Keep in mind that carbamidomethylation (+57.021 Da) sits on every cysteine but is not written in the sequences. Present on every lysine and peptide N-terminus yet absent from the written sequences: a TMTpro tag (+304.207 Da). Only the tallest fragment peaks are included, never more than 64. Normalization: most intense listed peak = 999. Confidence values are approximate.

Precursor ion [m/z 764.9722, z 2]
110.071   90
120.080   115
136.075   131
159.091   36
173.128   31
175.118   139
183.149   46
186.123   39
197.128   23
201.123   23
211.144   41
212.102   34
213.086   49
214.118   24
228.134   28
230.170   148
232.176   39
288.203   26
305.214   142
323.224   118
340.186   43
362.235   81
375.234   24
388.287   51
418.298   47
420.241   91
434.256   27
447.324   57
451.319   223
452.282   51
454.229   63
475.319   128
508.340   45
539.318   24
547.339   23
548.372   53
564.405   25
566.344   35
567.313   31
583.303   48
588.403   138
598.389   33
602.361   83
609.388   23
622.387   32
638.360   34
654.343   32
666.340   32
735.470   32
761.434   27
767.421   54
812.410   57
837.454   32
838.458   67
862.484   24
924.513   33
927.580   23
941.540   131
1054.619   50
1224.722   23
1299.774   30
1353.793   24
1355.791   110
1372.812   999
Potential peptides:
1. GIIPLENLSIR, 99%
Mods: only the fixed ones
Molecular formula: C63[13C]7H122N16[15N]2O19
Theoretical neutral mass: 1527.9309 Da
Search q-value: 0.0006
Neutral mass: 1527.930 Da
Stretches of unproven order: P4-E6, N7-L8
Marked peaks: 175.118 y1+; 288.203 y2+; 305.214 cleaved tag; 340.186 internal-PLE; 362.235 b1+; 375.234 y3+; 447.324 a2+; 454.229 internal-PLEN; 475.319 b2+; 567.313 internal-PLENL; 588.403 b3+; 602.361 y5+; 654.343 internal-PLENLS; 924.513 y8-NH3+; 927.580 b6+; 941.540 y8+; 1054.619 y9+; 1224.722 b9-NH3+

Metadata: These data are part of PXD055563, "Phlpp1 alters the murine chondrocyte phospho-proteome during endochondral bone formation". Sample origin: Mus musculus. Conditions of this sample: material: chondrocytes; extract: total protein (unenriched); fraction: 02. The peptides come from proteins digested with trypsin. MS instrument: Orbitrap Fusion Lumos.